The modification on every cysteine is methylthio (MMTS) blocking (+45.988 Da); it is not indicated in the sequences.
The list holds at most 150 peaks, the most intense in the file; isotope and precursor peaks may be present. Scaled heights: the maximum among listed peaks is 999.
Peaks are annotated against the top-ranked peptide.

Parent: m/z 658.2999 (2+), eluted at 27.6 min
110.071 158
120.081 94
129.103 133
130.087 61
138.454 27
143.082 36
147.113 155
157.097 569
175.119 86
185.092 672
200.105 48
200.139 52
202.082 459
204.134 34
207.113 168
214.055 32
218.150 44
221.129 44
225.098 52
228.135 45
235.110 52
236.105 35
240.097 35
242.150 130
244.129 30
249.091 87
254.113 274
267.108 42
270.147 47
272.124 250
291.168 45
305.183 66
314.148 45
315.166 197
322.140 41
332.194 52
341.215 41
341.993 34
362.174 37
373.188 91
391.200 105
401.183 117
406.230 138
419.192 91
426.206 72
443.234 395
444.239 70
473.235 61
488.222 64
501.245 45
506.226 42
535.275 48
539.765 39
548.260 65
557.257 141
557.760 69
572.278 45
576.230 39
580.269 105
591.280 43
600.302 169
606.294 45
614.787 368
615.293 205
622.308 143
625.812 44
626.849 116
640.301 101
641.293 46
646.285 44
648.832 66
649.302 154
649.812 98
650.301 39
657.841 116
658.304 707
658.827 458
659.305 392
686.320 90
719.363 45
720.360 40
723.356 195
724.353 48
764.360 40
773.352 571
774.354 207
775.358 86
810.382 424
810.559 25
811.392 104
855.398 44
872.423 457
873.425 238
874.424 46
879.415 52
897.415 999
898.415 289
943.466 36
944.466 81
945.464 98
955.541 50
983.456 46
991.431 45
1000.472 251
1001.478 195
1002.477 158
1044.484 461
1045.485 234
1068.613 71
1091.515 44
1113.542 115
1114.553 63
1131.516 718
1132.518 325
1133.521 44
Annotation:
- 147.11: y1
- 218.15: y2
- 305.18: y3
- 406.23: y4
- 535.28: y5
- 622.31: y6
- 723.36: y7
- 810.38: y8
- 897.42: y9
- 1044.48: y10
- 1131.52: y11
- 614.79: y12++
- 185.09: b2
- 272.12: b3
- 419.19: b4
- 506.23: b5
- 129.10: y1-H2O
- 130.09: y1-NH3
- 200.14: y2-H2O
- 879.42: y9-H2O
- 557.26: y11-H2O++
- 254.11: b3-H2O
- 401.18: b4-H2O
- 157.10: a2
- 244.13: a3
- 391.20: a4
- 649.30: p-H2O++
- 658.30: p++
- 207.11: internal-SF-CO
- 235.11: internal-SF
- 322.14: internal-SFS
- 120.08: imm(F)
- 557.76: y11-H2O++ isotope
- 615.29: y12++ isotope
- 724.35: y7 isotope
- 811.39: y8 isotope
- 898.42: y9 isotope
- 1045.49: y10 isotope
- 1132.52: y11 isotope
- 1133.52: y11 2nd isotope
Candidates:
- SPSFSSTSETSAK (confidence 90%)
Mods: none
Calculated mass: 1314.5939 Da
Mass error: -6.6 ppm
Bonds covered: 12 of 12
Observed mass: 1314.585 Da

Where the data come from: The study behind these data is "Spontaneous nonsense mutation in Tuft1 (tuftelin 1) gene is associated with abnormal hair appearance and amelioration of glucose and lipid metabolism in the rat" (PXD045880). The sample analysed here came from Rattus norvegicus. Conditions of this sample: strain: BXH6 recombinant inbred; material: liver; genotype: Tuft1 nonsense mutant. Proteins were cut into peptides with trypsin. The instrument was Orbitrap Exploris 480, and the fragmentation method was HCD.